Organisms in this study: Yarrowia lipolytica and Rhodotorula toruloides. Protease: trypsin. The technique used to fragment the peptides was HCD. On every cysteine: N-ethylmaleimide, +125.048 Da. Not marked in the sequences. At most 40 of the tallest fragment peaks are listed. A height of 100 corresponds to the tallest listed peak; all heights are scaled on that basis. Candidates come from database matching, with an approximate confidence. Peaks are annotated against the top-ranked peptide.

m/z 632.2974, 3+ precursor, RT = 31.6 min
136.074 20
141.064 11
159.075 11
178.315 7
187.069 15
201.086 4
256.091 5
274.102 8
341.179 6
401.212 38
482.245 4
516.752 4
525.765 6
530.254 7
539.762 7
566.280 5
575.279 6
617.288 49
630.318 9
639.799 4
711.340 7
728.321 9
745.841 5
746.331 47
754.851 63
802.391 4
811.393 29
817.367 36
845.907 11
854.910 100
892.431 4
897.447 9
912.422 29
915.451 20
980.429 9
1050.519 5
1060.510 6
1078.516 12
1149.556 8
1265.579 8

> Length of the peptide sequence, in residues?
It has 17 residues.

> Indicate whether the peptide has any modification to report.
No.

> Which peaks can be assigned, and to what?
m/z 401.21: y3+ +PRE
m/z 530.25: y4+ +E
m/z 617.29: y5+ +S
m/z 746.33: y6+ +E
m/z 817.37: y7+ +A
m/z 980.43: y8+ +Y
m/z 711.34: y12++
m/z 754.85: y13++ +S
m/z 811.39: y14++ +L
m/z 854.91: y15++ +S
m/z 912.42: y16++ +D
m/z 187.07: b2+ +AD
m/z 274.10: b3+ +S
m/z 630.32: b6+ +LSR
m/z 915.45: b9+ +PST
m/z 1078.52: b10+ +Y
m/z 539.76: b10++
m/z 1149.56: b11+ +A
m/z 575.28: b11++
m/z 639.80: b12++ +E
m/z 728.32: y6-H2O+
m/z 745.84: y13-H2O++
m/z 802.39: y14-H2O++
m/z 845.91: y15-H2O++
m/z 256.09: b3-H2O+
m/z 897.45: b9-H2O+
m/z 1060.51: b10-H2O+
m/z 566.28: b11-H2O++
m/z 159.08: a2+
m/z 1050.52: a10+
m/z 201.09: int. AE
m/z 136.07: immonium Y

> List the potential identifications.
#1 ADSLSRPSTYAESEPRE - 99%